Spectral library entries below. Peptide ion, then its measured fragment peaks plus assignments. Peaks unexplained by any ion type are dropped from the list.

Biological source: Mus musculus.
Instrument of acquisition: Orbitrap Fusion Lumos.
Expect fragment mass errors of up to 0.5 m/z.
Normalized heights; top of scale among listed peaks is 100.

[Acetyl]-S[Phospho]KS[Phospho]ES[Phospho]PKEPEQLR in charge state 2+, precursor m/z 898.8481
800.90 / 100 (b5), 240.13 / 59 (b2-H3PO4), 642.31 / 59 (y5),
1194.45 / 49 (y10-H3PO4), 771.31 / 39 (y6), 996.58 / 34 (y8),
175.05 / 30 (y1), 681.40 / 27 (y11-H3PO4^2), 643.38 / 22 (y5 13C),
498.69 / 18 (y8^2)
Chance of being right: 0.98

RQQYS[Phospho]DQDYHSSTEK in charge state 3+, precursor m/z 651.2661
618.86 / 100 (precursor-H3PO4^3), 551.27 / 71 (y5), 1003.43 / 71 (b8-H3PO4),
129.14 / 69 (a1 or y1-H2O), 760.39 / 66 (b6-H3PO4), 136.05 / 55 (immonium Y),
147.11 / 54 (y1), 344.79 / 47 (y6^2), 1004.41 / 45 (b8-H3PO4 13C),
761.33 / 34 (b6-H3PO4 13C), 380.74 / 33 (b6-H3PO4^2), 1166.52 / 32 (b9-H3PO4),
695.92 / 30 (b11-H3PO4^2), 688.42 / 28 (y6), 413.19 / 27 (b3),
426.64 / 27 (y7^2), 576.17 / 26 (b4), 1167.50 / 24 (b9-H3PO4 13C),
285.24 / 21 (b2), 372.28 / 20 (b5^2), 258.07 / 20 (y2-H2O),
552.25 / 19 (y5 13C), 721.43 / 19 (y12-H3PO4^2)
Chance of being right: 0.99

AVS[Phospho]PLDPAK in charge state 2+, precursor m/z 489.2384
315.16 / 100 (y3), 143.10 / 61 (a2), 320.70 / 38 (y6^2),
147.10 / 37 (y1), 129.11 / 31 (y1-H2O), 640.31 / 25 (y6),
310.20 / 22 (a3), 240.12 / 21 (b3-H3PO4), 430.07 / 18 (y4),
709.23 / 15 (y7-H3PO4), 218.15 / 15 (y2), 338.15 / 13 (b3),
171.03 / 12 (b2)
Chance of being right: 0.99